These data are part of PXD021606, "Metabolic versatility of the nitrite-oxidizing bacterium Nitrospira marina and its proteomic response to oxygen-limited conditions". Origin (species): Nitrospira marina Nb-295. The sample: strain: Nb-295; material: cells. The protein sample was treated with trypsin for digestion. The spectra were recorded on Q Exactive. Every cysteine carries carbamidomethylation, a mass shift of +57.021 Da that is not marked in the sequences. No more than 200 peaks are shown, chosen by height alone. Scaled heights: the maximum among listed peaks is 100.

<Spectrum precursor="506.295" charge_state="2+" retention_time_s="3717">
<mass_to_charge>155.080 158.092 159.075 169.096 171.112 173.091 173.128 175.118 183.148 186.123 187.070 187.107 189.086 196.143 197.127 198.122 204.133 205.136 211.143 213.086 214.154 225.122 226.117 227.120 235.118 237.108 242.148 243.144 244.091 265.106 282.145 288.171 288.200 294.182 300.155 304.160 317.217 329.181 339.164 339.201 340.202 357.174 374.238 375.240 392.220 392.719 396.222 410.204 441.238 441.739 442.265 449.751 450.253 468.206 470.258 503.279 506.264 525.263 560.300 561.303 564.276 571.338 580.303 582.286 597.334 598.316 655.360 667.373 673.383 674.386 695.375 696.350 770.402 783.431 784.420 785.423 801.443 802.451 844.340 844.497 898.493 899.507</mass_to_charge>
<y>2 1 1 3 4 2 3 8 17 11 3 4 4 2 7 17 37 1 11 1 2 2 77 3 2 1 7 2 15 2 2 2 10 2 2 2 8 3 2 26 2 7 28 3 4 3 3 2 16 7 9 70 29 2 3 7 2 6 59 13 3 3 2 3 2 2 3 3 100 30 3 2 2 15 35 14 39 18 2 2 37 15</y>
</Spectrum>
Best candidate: IPQLGEGLGK
Confidence: unlikely
Could also be: LPQLGEGLGK - unlikely; LPQLGEGIGK - unlikely
What each peak is, taking the likeliest candidate: y(2) 204.133 | y(3) 317.217 | y(4) 374.238 | y(5) 503.279 | y(6) 560.300 | y(7) 673.383 | y(8) 801.443 | y(9) 898.493 | y(9)(2+) 449.751 | b(2) 211.143 | b(3) 339.201 | b(7) 695.375 | y(2)-H2O 186.123 | y(2)-NH3 187.107 | y(8)-H2O 783.431 | y(8)-NH3 784.420 | y(8)-H2O(2+) 392.220 | y(9)-NH3(2+) 441.238 | a(2) 183.148 | a(7) 667.373 | internal GE-CO 159.075 | internal LG 171.112 | internal GE 187.070 | internal PQ-CO 198.122 | internal QL-CO 214.154 | internal PQ 226.117 | internal QL 242.148 | internal GEG 244.091 | internal LGE-H2O 282.145 | internal LGE 300.155 | internal LGEG 357.174 | internal PQLG 396.222 | internal PQLGE 525.263 | internal PQLGEG 582.286 | y(2) M+1 205.136 | internal PQ M+1 227.120 | b(3) M+1 340.202 | y(4) M+1 375.240 | y(8)-H2O(2+) M+1 392.719 | y(9)-NH3(2+) M+1 441.739 | y(9)(2+) M+1 450.253 | y(6) M+1 561.303 | y(7) M+1 674.386 | y(8)-NH3 M+1 785.423 | y(8) M+1 802.451